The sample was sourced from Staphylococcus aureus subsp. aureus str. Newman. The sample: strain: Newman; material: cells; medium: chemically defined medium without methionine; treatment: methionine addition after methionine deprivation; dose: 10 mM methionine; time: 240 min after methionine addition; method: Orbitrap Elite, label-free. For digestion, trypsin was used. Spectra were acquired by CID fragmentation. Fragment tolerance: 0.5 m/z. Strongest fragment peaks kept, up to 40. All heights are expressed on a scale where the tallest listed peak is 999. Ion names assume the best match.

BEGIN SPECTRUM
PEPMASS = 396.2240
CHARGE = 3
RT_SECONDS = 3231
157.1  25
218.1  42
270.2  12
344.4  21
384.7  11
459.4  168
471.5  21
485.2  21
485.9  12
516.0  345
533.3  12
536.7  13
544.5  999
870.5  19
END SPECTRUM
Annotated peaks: 544.5 (y9^2+), 516.0 (y8^2+), 459.4 (y7^2+), 218.1 (y2), 157.1 (b2), 485.2 (b8^2+), 344.4 (y8^3+), 270.2 (b3), 533.3 (y4)
Match: VGIIRDWEAK
Certainty: high
Precursor mass error: -0.4 ppm
Matched intensity: 96%
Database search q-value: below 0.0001
Species: Staphylococcus aureus
Measured neutral mass: 1185.650 Da
Order taken from the database: I4-D6, W7-E8, A9-K10